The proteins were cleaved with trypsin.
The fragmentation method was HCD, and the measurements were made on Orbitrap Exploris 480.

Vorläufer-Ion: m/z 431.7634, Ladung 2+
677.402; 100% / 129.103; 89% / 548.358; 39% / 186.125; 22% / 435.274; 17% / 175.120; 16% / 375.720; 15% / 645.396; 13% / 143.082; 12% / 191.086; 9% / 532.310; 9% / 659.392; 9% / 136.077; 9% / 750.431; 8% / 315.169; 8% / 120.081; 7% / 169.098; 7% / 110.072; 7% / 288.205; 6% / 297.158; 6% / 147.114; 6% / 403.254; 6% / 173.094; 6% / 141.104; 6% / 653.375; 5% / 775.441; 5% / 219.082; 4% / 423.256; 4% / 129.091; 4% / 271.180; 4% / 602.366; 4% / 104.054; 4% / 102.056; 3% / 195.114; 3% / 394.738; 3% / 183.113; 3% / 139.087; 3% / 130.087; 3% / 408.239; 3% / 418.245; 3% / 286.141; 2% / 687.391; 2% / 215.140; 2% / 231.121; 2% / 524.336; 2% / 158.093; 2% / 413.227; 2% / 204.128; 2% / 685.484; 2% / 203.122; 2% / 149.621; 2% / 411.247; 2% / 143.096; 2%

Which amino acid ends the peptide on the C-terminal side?
R, arginine.

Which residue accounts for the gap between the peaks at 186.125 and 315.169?
The match is glutamate (E): gap 129.044, residue mass 129.043.

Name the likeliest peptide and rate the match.
GKELFLR, 99%

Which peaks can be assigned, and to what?
y5 677.402, y4 548.358, b2 186.125, y3 435.274, y1 175.120, y5-H2O 659.392, b3 315.169, imm(F) 120.081, b2-NH3 169.098, y2 288.205, b3-H2O 297.158, y6 2+ 403.254, y2-NH3 271.180, imm(E) 102.056, y6-NH3 2+ 394.738, y3-NH3 418.245, y1-NH3 158.093

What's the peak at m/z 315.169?
m/z 315.169 corresponds to b3, i.e. the first 3 residues (GKE), charge 1+.

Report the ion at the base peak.
Assignment for m/z 677.402: y5, i.e. the last 5 residues (ELFLR), charge 1+.